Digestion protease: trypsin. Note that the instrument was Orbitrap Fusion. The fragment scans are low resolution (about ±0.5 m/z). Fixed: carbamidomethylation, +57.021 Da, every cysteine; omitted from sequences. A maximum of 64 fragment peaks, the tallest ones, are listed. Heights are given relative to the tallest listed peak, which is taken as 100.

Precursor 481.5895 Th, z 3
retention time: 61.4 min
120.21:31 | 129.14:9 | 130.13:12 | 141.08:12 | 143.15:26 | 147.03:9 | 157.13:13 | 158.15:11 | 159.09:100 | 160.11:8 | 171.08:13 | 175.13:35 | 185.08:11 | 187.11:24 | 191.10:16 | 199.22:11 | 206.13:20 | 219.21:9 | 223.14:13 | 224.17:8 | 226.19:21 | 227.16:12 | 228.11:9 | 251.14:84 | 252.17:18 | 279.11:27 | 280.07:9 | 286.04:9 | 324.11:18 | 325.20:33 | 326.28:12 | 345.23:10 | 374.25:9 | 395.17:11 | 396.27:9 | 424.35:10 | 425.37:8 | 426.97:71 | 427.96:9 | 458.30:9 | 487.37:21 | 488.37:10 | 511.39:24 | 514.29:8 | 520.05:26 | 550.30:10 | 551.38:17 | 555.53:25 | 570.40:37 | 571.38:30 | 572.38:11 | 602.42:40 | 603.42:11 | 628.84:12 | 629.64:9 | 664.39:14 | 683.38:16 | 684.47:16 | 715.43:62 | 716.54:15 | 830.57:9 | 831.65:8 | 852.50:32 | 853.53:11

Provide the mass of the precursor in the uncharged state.
Taking the proton mass 1.00728 off the m/z and then multiplying by 3 gives 1441.747 Da.

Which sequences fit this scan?
DAFAWHIDLAKR - very high

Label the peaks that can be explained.
120.21 → F immonium
157.13 → y1-H2O
159.09 → W immonium
175.13 → y1
187.11 → b2
374.25 → y3
426.97 → y7^2
487.37 → y4
520.05 → y8^2
555.53 → y9^2
602.42 → y5
603.42 → y5 M+1
628.84 → y10^2
664.39 → y11^2
715.43 → y6
716.54 → y6 M+1
852.50 → y7
853.53 → y7 M+1

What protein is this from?
TatD-related deoxyribonuclease (tatD, I7G7N5), residues 134 to 145.

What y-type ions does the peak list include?
y1, y3, y4, y5, y6, y7, y8, y9, y10 and y11.

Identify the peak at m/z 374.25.
m/z 374.25 is identified as y3, representing the last 3 residues (AKR), charge 1+.